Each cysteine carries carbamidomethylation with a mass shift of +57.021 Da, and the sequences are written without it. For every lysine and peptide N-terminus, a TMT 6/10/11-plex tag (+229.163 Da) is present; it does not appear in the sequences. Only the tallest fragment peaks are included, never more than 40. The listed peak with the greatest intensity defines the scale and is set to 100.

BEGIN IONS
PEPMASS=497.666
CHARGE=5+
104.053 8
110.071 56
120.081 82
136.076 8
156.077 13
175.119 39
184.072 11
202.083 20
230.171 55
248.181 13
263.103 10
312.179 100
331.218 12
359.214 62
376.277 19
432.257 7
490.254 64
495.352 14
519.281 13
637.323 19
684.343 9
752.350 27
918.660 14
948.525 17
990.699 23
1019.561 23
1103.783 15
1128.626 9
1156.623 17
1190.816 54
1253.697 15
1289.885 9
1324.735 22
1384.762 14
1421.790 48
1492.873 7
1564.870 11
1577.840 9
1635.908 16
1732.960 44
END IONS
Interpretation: EMFDPAEKYKMDHR [0.99]
Mods: only the fixed ones | Elemental formula: C102[13C]12H177N24[15N]3O30S2 | Calculated mass: 2483.2910 Da | Explained intensity: 59% | Protein: Caspase-6 (CASP6, P55212) | Protein positions: 29-42 | Species: Homo sapiens | Order taken from the database: E7-D12
Marked peaks:
- 312.179: y2+
- 120.081: immonium F
- 490.254: b2+
- 359.214: b1+
- 110.071: immonium H
- 230.171: tag ion
- 1732.960: y10+
- 175.119: y1+
- 752.350: b4+
- 637.323: b3+
- 1635.908: y9+
- 331.218: a1+
- 1564.870: y8+
- 263.103: int(FD)
- 136.076: immonium Y
- 104.053: immonium M

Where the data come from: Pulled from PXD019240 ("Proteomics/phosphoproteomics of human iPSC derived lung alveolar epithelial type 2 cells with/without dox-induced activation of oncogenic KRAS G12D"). The biological material was derived from Homo sapiens. Digestion of the proteins employed trypsin. MS instrument: Q Exactive HF-X. Processing: isotope clusters collapsed and converted to charge 1; other peaks left as measured.